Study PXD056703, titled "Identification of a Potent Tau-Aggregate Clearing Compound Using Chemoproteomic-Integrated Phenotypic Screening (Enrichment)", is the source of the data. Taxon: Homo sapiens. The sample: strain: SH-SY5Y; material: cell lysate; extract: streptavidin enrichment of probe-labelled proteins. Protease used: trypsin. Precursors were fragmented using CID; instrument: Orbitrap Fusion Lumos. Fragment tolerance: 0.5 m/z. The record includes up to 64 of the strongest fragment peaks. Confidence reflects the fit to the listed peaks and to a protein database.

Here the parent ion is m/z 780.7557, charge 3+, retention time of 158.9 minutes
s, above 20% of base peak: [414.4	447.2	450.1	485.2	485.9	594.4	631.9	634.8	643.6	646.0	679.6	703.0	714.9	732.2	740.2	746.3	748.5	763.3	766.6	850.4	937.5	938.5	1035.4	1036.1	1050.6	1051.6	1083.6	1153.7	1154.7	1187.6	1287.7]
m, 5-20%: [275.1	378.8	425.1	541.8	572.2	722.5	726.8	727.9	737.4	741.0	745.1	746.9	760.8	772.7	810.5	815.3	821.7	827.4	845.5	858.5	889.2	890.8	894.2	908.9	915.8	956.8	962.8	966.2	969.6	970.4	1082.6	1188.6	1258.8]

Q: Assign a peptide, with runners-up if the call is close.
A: [+229.1629]-GAVDALAAALAHISGASSFEPR [very high, 99%]

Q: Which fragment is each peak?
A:
- 414.4: b7(2+) or y12-H2O(3+)
- 572.2: b4
- 594.4: y11(2+)
- 646.0: b12(2+)
- 746.3: b14(2+)
- 748.5: y15-H2O(2+)
- 827.4: b7
- 850.4: y8
- 937.5: y9
- 969.6: b9
- 970.4: b19(2+)
- 1035.4: b20(2+)
- 1050.6: y10
- 1082.6: b10
- 1083.6: b21(2+)
- 1153.7: b11
- 1187.6: y11
- 1188.6: y11 13C

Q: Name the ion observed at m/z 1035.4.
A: It is b20(2+) at m/z 1035.4: the first 20 residues (GAVDALAAALAHISGASSFE), charge 2+.